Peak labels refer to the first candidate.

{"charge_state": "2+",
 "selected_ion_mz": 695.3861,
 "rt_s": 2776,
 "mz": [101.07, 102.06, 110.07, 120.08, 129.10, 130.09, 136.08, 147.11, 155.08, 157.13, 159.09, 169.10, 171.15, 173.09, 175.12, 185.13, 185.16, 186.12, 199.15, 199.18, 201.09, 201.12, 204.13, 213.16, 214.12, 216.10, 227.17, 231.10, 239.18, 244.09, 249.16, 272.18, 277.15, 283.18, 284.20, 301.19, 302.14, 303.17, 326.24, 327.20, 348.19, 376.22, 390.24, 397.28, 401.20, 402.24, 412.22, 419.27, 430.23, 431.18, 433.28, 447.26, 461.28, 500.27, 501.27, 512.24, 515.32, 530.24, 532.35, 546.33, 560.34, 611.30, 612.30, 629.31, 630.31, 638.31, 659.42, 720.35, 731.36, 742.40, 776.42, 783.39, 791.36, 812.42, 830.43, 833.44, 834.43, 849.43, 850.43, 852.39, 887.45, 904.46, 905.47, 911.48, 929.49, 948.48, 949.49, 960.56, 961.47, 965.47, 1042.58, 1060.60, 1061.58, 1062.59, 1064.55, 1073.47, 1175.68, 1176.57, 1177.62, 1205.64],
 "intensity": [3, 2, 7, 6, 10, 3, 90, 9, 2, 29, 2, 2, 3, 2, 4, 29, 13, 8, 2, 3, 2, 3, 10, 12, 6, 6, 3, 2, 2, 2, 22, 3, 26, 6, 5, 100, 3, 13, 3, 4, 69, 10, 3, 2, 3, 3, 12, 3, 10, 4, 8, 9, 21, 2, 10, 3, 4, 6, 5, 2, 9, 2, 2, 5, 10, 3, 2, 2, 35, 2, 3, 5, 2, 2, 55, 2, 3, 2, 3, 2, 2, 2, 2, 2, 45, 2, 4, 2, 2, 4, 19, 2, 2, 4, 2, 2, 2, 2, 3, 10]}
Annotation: y1 +K 147.11, y2 +G 204.13, y3 +P 301.19, y4 +E 430.23, y5 +A 501.27, y6 +E 630.31, y7 +T 731.36, y8 +V 830.43, y9 +V 929.49, y10 +L 1042.58, y11 +Y 1205.64, b2 +AL 185.13, b3 +Y 348.19, b4 +L 461.28, b5 +V 560.34, y1-H2O 129.10, y1-NH3 130.09, y2-H2O 186.12, y3-H2O 283.18, y4-H2O 412.22, y6-H2O 612.30, y8-H2O 812.42, y9-H2O 911.48, a2 157.13, a4 433.28, a5 532.35, int. PG 155.08, int. VV-CO 171.15, int. EA-CO 173.09, int. VV 199.15, int. EA 201.09, int. VT 201.12, int. TE 231.10, int. LY-CO 249.16, int. LY 277.15, int. TEA 302.14, int. YLV 376.22, int. LYL 390.24, int. VTEA 401.20, int. TEAE 431.18, Imm-E 102.06, Imm-Y 136.08
Best hit: ALYLVVTEAEPGK
Confidence: near certain
Modified residues: none | Molecular formula: C64H104N14O20 | Calculated mass: 1388.7551 Da | Precursor mass error: +1.8 ppm | Intensity explained: 77% | Bond coverage: 11 of 12 | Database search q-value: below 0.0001 | Protein: dTDP-glucose 4,6-dehydratase (rffG, A0A6L9JJ26) | Species: Photorhabdus laumondii
Likely co-fragmented peptide: LVLVLNC[Carbamidomethyl]GSSSLK (2+, m/z 695.39): b2 213.16, b3 326.24, y8 852.39, y9 965.47, y10 1064.55, y11 1177.62

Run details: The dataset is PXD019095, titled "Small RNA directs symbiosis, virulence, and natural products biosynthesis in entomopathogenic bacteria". Organism of origin: Photorhabdus laumondii. The enzyme used for digestion was trypsin. These spectra were measured on Q Exactive.